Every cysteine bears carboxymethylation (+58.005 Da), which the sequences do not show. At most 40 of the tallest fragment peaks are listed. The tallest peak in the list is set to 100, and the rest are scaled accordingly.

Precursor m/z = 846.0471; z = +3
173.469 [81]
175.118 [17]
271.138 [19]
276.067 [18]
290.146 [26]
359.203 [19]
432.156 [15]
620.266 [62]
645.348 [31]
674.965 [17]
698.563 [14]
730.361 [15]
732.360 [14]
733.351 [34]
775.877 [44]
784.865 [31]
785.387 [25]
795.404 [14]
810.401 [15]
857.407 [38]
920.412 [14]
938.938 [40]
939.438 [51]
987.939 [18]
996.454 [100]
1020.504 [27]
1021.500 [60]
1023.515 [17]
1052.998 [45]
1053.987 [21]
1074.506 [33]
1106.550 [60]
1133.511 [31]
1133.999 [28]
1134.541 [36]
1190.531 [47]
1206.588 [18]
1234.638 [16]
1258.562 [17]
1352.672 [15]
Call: GVNCIDYYSGGDKPYLISGADDR
Conf.: 99%
Could also be: nothing close
Elemental formula: C109H162N28O40S
Theoretical neutral mass: 2535.1224 Da
Mass error: -1.1 ppm
Cleavages seen: 14 of 22
Measured neutral mass: 2535.119 Da
Assignments:
996.454 y18++
620.266 y6
1106.550 y10
939.438 y17++ isotope
1190.531 y21++
1052.998 y19++
775.877 y15++
938.938 y17++
857.407 y16++
733.351 y7
1133.511 y20++
290.146 y2
271.138 b3
276.067 int(NC)
987.939 y18-NH3++
175.118 y1
1234.638 y11
432.156 b4
732.360 y14++

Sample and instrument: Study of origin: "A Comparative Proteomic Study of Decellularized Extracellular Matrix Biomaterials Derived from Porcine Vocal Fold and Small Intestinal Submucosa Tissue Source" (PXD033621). Sample: Sus scrofa. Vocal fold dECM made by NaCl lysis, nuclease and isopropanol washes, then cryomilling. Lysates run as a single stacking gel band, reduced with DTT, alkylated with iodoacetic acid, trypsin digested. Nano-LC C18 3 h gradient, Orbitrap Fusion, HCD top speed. The sample: material: vocal fold; treatment: native (not decellularized). For digestion, trypsin was used. Mass spectrometer used: Orbitrap Fusion.